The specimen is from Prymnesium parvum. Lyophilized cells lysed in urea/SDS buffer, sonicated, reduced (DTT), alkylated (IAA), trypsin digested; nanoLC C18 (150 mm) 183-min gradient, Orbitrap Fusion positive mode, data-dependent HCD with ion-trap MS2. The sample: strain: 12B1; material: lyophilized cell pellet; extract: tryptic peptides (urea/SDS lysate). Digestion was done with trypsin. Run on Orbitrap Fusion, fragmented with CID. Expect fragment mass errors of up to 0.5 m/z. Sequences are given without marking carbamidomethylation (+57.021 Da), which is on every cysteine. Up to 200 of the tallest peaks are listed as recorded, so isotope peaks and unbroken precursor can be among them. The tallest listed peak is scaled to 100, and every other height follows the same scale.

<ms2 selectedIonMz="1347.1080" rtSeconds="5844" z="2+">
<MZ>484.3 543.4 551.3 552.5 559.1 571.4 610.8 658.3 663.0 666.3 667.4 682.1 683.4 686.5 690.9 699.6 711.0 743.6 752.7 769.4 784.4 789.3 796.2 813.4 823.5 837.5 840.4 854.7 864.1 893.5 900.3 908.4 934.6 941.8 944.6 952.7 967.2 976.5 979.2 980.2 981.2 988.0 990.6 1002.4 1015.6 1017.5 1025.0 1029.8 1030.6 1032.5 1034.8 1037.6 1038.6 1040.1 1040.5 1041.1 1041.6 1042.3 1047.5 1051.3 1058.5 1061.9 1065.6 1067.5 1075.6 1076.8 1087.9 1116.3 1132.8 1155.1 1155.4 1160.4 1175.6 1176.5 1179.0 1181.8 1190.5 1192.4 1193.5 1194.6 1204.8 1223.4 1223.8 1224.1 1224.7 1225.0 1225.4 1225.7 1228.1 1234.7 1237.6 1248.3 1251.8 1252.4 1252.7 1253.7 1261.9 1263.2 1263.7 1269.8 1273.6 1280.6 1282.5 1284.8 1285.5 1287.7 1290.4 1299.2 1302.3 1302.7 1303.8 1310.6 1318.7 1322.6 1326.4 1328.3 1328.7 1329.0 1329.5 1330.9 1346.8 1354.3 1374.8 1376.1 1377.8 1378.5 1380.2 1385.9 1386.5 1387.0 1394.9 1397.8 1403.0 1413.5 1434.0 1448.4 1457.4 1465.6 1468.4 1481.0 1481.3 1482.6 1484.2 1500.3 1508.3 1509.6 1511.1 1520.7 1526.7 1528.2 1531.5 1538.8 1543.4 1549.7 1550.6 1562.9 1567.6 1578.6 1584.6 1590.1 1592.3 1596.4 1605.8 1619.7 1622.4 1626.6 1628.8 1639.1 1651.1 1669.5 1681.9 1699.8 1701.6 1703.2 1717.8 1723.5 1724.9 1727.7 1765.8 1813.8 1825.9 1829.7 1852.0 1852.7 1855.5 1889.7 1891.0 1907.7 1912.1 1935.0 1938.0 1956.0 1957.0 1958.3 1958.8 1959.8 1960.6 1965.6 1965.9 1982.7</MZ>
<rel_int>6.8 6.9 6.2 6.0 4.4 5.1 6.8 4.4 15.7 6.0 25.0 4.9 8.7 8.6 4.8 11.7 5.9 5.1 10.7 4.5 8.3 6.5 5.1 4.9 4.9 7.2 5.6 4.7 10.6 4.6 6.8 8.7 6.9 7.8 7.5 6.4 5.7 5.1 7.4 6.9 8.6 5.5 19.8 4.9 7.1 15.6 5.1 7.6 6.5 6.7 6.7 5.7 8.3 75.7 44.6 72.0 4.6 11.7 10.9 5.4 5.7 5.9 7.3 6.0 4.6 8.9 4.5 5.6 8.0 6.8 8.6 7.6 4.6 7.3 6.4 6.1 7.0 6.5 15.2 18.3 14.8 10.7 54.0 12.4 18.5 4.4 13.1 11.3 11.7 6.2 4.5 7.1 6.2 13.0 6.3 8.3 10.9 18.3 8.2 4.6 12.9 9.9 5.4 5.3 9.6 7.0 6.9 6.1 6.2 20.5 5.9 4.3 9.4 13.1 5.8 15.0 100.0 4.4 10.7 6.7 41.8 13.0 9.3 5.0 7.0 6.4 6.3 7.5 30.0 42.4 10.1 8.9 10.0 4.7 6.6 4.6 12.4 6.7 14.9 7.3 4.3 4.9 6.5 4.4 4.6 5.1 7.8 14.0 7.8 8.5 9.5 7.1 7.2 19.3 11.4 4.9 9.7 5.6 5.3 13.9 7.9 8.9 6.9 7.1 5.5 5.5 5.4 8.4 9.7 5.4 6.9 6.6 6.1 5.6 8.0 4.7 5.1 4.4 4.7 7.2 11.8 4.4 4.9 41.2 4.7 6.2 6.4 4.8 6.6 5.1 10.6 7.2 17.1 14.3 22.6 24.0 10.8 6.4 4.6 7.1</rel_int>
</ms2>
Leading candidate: FSSYGDALGNNSSAEQVEGIDYLEK 0.90
Modifications: none
Monoisotopic mass: 2692.2140 Da
Precursor mass error: -4.7 ppm
Intensity explained: 11%
From protein: EF-hand domain-containing protein (AB1Y20_004008, A0AB34J8M7)
Organism: Prymnesium parvum
Annotation: 667.4 y5, 784.4 y14²⁺, 813.4 a8, 1047.5 y9-H2O, 1065.6 y9, 1076.8 y20²⁺, 1175.6 y10-H2O, 1176.5 y10-NH3, 1193.5 y10, 1273.6 y24²⁺, 1282.5 b13-H2O, 1322.6 y11, 1482.6 b15-H2O, 1549.7 y14-H2O, 1550.6 y14-H2O isotope, 1567.6 y14, 1628.8 b16, 1681.9 y15, 1727.7 b17, 1852.7 y17, 1965.9 y18